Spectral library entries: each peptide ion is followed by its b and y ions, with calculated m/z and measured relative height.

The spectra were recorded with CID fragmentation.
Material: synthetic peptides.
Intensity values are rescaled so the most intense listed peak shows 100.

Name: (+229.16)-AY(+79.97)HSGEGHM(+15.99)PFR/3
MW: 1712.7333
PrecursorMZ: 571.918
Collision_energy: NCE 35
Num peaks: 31
175.119 3 y1
301.207 2 b1
341.152 8 b3(2+)
352.171 2 y5(2+)
380.682 5 y6(2+)
384.668 9 b4(2+)
413.178 6 b5(2+)
419.240 18 y3
445.203 2 y7(2+)
473.714 7 y8(2+)
477.700 18 b6(2+)
506.210 9 b7(2+)
517.230 13 y9(2+)
544.237 100 b2
566.276 31 y4
574.740 4 b8(2+)
585.759 1 y10(2+)
648.258 17 b9(2+)
681.296 13 b3
696.784 5 b10(2+)
703.334 3 y5
707.274 1 y11(2+)
760.356 8 y6
768.328 3 b4
770.318 11 b11(2+)
825.349 2 b5
889.398 2 y7
946.420 3 y8
954.392 4 b6
1011.413 3 b7
1033.452 1 y9

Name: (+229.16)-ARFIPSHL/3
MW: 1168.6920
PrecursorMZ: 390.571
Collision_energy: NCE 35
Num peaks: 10
132.102 4 y1
229.158 6 b2(2+)
269.161 3 y2
302.692 1 b3(2+)
359.234 7 b4(2+)
407.760 8 b5(2+)
451.276 100 b6(2+)
453.246 7 y4
519.806 78 b7(2+)
901.546 2 b6

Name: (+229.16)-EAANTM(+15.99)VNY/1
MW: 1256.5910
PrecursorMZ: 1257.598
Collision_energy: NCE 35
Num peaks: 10
359.213 6 b1
430.250 20 b2
501.287 35 b3
615.330 58 b4
716.378 82 b5
828.356 1 y7
863.413 83 b6
899.393 10 y8
962.481 100 b7
1076.524 94 b8

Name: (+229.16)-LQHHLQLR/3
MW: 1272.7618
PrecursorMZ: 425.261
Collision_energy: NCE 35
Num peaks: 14
175.119 5 y1
288.203 3 y2
304.690 6 b3(2+)
333.706 100 y5(2+)
343.254 4 b1
373.219 42 b4(2+)
402.235 14 y6(2+)
429.761 1 b5(2+)
471.313 21 b2
493.790 11 b6(2+)
529.346 67 y4
550.332 4 b7(2+)
608.372 68 b3
666.405 14 y5

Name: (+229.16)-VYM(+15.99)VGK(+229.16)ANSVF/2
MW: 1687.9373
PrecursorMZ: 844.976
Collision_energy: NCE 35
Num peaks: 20
329.239 20 b1
447.766 1 y6(2+)
492.302 18 b2
576.846 14 b6(2+)
599.329 1 y9(2+)
612.365 11 b7(2+)
639.337 9 b3
669.386 23 b8(2+)
680.860 50 y10(2+)
712.902 57 b9(2+)
738.406 11 b4
762.436 100 b10(2+)
795.427 5 b5
894.525 5 y6
951.546 31 y7
1050.615 15 y8
1152.685 2 b6
1197.650 7 y9
1223.722 2 b7
1360.713 18 y10

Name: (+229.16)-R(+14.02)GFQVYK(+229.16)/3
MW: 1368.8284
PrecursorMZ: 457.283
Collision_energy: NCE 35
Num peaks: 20
188.642 2 y1(2+)
200.647 3 b1(2+)
229.158 5 b2(2+)
270.173 10 y2(2+)
302.692 8 b3(2+)
366.721 40 b4(2+)
376.276 52 y1
383.737 3 y4(2+)
400.287 3 b1
416.256 23 b5(2+)
497.787 12 b6(2+)
539.339 100 y2
604.377 2 b3
638.407 28 y3
732.435 9 b4
766.466 2 y4
831.504 7 b5
913.534 1 y5
970.556 1 y6
994.567 2 b6

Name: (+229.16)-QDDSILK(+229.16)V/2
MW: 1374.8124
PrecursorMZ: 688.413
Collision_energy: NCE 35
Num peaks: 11
358.229 10 b1
473.256 35 b2
475.344 17 y2
588.283 99 b3
629.874 100 b7(2+)
675.315 6 b4
701.512 3 y4
788.399 72 b5
901.483 11 b6
903.571 30 y6
1018.598 14 y7

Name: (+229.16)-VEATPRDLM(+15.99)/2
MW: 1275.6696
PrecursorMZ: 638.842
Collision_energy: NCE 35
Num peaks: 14
279.137 2 y2
329.239 17 b1
442.264 16 b6(2+)
458.281 32 b2
499.777 100 b7(2+)
529.318 9 b3
550.265 3 y4
556.319 63 b8(2+)
647.318 6 y5
748.366 5 y6
819.403 23 y7
948.445 20 y8
998.547 2 b7
1111.631 4 b8

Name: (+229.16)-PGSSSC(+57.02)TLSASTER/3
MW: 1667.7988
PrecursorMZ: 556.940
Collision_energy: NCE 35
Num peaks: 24
175.119 9 y1
246.624 1 y4(2+)
304.162 2 y2
325.659 2 y6(2+)
327.223 1 b1
382.201 3 y7(2+)
384.244 2 b2
405.209 7 y3
432.725 4 y8(2+)
471.276 8 b3
492.241 29 y4
512.740 10 y9(2+)
563.278 20 y5
599.772 2 y11(2+)
643.288 2 y12(2+)
645.341 5 b5
650.310 100 y6
671.799 3 y13(2+)
763.394 23 y7
805.371 5 b6
864.442 10 y8
906.419 3 b7
1019.503 2 b8
1024.473 1 y9